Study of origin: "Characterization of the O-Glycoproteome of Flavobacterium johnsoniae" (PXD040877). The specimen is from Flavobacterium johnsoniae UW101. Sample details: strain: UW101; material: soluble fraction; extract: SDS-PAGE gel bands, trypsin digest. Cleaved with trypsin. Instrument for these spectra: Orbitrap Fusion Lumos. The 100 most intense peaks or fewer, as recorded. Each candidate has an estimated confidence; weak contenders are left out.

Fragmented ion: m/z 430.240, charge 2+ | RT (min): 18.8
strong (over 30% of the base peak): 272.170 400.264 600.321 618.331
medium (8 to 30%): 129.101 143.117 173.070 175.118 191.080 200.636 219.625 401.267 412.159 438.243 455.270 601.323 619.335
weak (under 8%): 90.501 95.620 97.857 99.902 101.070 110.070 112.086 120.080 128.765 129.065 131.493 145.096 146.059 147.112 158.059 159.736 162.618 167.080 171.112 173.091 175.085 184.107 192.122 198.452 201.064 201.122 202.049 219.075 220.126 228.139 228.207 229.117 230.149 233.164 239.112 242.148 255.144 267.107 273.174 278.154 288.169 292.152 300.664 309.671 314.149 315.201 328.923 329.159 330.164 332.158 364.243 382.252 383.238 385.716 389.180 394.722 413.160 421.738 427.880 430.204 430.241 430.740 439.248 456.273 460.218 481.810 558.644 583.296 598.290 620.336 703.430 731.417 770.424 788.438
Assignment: AGIW(+31.99)KPR [fairly high]
Mods: dioxidation on W4; Molecular formula: C39H62N12O10; Theoretical neutral mass: 858.4712 Da; Bond coverage: 6 of 6; Protein: chorismate mutase (Fjoh_0514, A5FML3); Residues: 51-57; Organism: Flavobacterium johnsoniae; Neutral mass: 858.465 Da
What each peak is:
- a(2), 101.070
- imm. R-NH3, 112.086
- b(2), 129.065
- internal GI-CO, 143.117
- internal GI, 171.112
- y(1), 175.118
- b(3), 242.148
- y(2)-NH3, 255.144
- y(2), 272.170
- y(2) isotope, 273.174
- y(4)(2+), 309.671
- internal IW(+31.99), 332.158
- y(3)-H2O, 382.252
- y(3)-NH3, 383.238
- internal GIW(+31.99), 389.180
- y(6)(2+), 394.722
- y(3), 400.264
- y(3) isotope, 401.267
- p(2+), 430.241
- p(2+) isotope, 430.740
- b(4), 460.218
- y(4)-H2O, 600.321
- y(4)-H2O isotope, 601.323
- y(4), 618.331
- y(4) isotope, 619.335
- y(4) 2nd isotope, 620.336
- y(5), 731.417
- y(6), 788.438